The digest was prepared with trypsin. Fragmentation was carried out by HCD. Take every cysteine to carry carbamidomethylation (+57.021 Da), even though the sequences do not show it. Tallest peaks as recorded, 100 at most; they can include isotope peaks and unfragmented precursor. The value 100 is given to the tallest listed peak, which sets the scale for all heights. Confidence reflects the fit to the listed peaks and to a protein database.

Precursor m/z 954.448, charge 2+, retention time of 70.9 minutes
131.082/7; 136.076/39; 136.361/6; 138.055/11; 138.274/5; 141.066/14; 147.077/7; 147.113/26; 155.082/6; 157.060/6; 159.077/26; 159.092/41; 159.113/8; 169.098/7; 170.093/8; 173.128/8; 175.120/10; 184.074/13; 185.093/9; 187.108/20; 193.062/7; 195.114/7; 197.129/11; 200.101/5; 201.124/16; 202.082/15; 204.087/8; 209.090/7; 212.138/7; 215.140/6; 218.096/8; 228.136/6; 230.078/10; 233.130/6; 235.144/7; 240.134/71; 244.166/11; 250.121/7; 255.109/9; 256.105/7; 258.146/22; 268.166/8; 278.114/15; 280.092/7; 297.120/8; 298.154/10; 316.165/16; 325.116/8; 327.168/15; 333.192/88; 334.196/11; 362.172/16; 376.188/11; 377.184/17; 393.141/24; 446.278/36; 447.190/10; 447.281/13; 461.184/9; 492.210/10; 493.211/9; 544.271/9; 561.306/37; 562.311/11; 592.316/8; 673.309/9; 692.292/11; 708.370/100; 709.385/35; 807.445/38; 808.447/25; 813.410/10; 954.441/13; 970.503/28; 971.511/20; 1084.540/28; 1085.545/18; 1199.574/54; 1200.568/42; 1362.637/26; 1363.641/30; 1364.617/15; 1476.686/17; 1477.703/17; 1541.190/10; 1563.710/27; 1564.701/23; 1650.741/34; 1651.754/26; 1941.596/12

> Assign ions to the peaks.
147.113 is y1 +K; 333.192 is y2 +W; 446.278 is y3 +I; 561.306 is y4 +D; 708.370 is y5 +F; 807.445 is y6 +V; 970.503 is y7 +Y; 1084.540 is y8 +N; 1199.574 is y9 +D; 1362.637 is y10 +Y; 1476.686 is y11 +N; 1563.710 is y12 +S; 1650.741 is y13 +S; 159.077 is b2 +GT; 258.146 is b3 +V; 316.165 is y2-NH3; 544.271 is y4-NH3; 673.309 is y10-NH3++; 141.066 is b2-H2O; 240.134 is b3-H2O; 327.168 is b4-H2O; 692.292 is b7-NH3; 131.082 is a2; 954.441 is p++; 159.113 is int. VS-CO; 169.098 is int. VS-H2O; 173.128 is int. TV-CO; 187.108 is int. VS; 201.124 is int. TV; 202.082 is int. SN; 230.078 is int. DN; 250.121 is int. NY-CO; 278.114 is int. NY; 362.172 is int. VFD; 376.188 is int. FDI; 377.184 is int. NYV; 393.141 is int. NYD; 492.210 is int. DNYV; 136.076 is Imm-Y; 159.092 is Imm-W; 334.196 is y2 isotope; 447.281 is y3 isotope; 562.311 is y4 isotope; 808.447 is y6 isotope; 971.511 is y7 isotope; 1085.545 is y8 isotope; 1200.568 is y9 isotope; 1363.641 is y10 isotope; 1564.701 is y12 isotope; 1651.754 is y13 isotope

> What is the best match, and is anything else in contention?
GTVSSNYDNYVFDIWK - 99%

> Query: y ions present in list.
y1, y2, y3, y4, y5, y6, y7, y8, y9, y10, y11, y12 and y13.